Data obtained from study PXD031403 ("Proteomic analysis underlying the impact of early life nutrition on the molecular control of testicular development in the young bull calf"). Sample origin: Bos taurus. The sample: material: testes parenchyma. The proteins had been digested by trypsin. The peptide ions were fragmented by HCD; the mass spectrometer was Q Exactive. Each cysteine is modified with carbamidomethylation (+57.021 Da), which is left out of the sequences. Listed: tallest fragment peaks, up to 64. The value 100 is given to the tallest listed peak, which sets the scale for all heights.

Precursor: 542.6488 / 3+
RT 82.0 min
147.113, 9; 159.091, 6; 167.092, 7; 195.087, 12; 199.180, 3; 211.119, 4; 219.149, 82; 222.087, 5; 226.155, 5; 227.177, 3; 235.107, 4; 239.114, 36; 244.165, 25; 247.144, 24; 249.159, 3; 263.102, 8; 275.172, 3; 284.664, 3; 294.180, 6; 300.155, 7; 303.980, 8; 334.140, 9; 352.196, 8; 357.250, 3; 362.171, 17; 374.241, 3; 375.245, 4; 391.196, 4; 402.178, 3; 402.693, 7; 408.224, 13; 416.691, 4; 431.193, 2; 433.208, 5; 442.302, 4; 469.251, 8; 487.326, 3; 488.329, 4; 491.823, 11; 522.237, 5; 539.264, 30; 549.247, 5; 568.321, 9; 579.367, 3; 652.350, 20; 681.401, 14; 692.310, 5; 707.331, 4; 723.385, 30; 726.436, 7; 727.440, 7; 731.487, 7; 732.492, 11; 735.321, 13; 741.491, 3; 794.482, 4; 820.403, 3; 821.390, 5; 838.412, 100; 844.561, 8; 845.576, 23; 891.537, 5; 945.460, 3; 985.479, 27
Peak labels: y1 at 147.113, b3 at 334.140, b4 at 431.193, y4 at 442.302, y7 at 741.491
Match: SM[Oxidation]VPVQVQLSVPVVK
Match probability: 90%
Other contenders: nothing close
Formula: C73H128N18O21S
Calculated monoisotopic mass: 1624.9222 Da
Error: +1.4 ppm
Matched intensity: 4%
Backbone bonds with an ion: 5 of 14
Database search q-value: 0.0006
Source protein: Regulator of chromosome condensation (RCC1, A0A3Q1LX10)
Protein's organism: Bos taurus
Neutral mass: 1624.925 Da
Stretches of unproven order: S1-V3, V5-Q8, L9-V11, P12-V14
Probably co-isolated: THYFWPLLVGHQK [z=3] - b2 at 239.114, y2 at 275.172, b3 at 402.178, y4 at 469.251, b4 at 549.247, y5 at 568.321, y6 at 681.401, b5 at 735.321, y8 at 891.537, b7 at 945.460